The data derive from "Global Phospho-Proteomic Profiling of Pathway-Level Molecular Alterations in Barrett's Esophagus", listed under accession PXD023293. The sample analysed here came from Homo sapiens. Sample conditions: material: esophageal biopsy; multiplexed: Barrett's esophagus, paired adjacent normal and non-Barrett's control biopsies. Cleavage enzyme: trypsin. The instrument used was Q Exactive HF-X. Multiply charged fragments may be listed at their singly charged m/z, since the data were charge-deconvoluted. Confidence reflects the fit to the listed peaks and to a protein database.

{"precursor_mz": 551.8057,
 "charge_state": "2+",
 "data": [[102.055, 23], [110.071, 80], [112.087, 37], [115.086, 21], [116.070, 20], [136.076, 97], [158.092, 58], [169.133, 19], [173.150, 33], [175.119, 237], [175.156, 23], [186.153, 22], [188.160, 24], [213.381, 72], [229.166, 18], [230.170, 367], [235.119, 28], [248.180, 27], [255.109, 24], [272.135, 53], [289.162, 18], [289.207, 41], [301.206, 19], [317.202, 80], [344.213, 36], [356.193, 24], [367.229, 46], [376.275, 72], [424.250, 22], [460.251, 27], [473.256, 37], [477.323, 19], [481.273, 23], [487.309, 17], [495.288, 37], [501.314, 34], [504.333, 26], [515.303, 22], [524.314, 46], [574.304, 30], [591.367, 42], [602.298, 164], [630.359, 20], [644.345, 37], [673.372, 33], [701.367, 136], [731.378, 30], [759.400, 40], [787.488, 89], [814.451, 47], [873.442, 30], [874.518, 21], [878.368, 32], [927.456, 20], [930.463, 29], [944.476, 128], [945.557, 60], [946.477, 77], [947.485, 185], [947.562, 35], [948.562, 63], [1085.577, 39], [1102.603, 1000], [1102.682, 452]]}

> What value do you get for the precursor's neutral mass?
The neutral mass is 1101.597 Da, from (m/z − 1.00728) × 2.

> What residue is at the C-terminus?
R (arginine).

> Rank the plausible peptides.
- (+229.16)-GGEEVLNR: almost certain, 99%

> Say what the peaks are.
imm E (102.06), imm R-NH3 (112.09), y1-NH3 (158.09), y1 (175.12), cleaved tag (230.17), y2-NH3 (272.14), y2 (289.16), b2 (344.21), b3 (473.26), y4 (501.31), a4 (574.30), b4 (602.30), y5 (630.36), a5 (673.37), b5 (701.37), y6 (759.40), b6 (814.45), parent (1102.60)

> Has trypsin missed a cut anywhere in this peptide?
No missed cleavages.